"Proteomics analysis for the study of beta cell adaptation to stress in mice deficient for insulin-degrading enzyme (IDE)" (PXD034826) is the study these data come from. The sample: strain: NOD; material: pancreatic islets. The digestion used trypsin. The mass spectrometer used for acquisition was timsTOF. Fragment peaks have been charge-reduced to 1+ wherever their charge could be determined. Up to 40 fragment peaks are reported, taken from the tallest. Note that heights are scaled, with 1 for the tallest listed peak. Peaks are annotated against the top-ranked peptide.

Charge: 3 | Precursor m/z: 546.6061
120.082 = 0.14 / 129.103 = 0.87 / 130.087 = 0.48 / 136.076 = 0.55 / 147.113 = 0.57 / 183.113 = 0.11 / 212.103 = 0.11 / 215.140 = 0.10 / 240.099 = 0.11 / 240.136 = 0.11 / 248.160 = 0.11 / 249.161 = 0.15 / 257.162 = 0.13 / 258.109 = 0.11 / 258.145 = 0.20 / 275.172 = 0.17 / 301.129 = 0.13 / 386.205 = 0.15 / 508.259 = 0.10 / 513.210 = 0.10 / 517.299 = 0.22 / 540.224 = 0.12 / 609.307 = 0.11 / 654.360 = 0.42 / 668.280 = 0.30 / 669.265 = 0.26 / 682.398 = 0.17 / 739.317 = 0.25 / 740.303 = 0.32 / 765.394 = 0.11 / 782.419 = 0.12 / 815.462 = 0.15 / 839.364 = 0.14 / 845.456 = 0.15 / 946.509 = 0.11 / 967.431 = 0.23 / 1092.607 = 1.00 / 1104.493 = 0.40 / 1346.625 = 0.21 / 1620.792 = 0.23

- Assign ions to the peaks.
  {"y1 +K": 147.113, "y2 +Q": 275.172, "y4 +LE": 517.299, "y5 +H": 654.360, "y6 +Q": 782.419, "b2 +QE": 258.109, "y1-H2O": 129.103, "y1-NH3": 130.087, "y2-H2O": 257.162, "y2-NH3": 258.145, "y3-H2O": 386.205, "y6-NH3": 765.394, "b2-H2O": 240.099, "b4-H2O": 540.224, "b5-H2O": 668.280, "b5-NH3": 669.265, "b6-H2O": 739.317, "b6-NH3": 740.303, "b7-NH3": 839.364, "b8-NH3": 967.431, "b9-NH3": 1104.493, "b11-NH3": 1346.625, "YH internal": 301.129, "immonium Y": 136.076}

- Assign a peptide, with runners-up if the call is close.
    QEYHQAVQHLEQK 0.99

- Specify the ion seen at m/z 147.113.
  It is y1 at m/z 147.113: the last residue (K), charge 1+.